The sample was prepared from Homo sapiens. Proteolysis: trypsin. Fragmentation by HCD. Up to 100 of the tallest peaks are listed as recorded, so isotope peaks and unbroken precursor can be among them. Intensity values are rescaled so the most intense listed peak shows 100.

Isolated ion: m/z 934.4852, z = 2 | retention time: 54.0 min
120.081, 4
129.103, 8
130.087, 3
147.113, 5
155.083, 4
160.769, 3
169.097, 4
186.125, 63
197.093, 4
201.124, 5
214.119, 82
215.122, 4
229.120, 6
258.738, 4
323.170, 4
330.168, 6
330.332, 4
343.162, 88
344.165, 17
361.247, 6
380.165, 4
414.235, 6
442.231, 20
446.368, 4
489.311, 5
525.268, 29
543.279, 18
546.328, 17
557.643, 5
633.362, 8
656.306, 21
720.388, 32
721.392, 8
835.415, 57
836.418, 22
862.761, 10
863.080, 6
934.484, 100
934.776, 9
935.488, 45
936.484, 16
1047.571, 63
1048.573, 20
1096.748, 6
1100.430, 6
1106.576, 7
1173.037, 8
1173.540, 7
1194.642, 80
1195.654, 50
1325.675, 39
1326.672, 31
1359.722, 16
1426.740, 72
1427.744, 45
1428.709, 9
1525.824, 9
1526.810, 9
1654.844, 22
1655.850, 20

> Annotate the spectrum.
immonium F (120.081); y1-H2O (129.103); y1-NH3 (130.087); y1 (147.113); a2 (186.125); b2-NH3 (197.093); internal VT (201.124); b2 (214.119); b2 isotope (215.122); internal VE (229.120); internal EVT (330.168); b3 (343.162); b3 isotope (344.165); y3 (361.247); internal TMF (380.165); a4 (414.235); b4 (442.231); y4 (489.311); b5-H2O (525.268); b5 (543.279); y5 (546.328); y6 (633.362); b6-H2O (656.306); y7 (720.388); y7 isotope (721.392); y8 (835.415); y8 isotope (836.418); prec++ (934.484); y10 (1047.571); y10 isotope (1048.573); y11 (1194.642); y11 isotope (1195.654); y12 (1325.675); y12 isotope (1326.672); y13 (1426.740); y13 isotope (1427.744); y15 (1654.844); y15 isotope (1655.850)

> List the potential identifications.
NVEVTMFIVDSSGQTLK, firm

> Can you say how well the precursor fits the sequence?
Against the calculated m/z of 934.4771, the error is +8.6 ppm.

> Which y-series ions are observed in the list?
y1, y3, y4, y5, y6, y7, y8, y10, y11, y12, y13 and y15.

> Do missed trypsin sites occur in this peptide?
Missed cleavages: none.

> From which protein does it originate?
Dedicator of cytokinesis protein 4 (DOCK4, Q8N1I0), residues 423 to 439.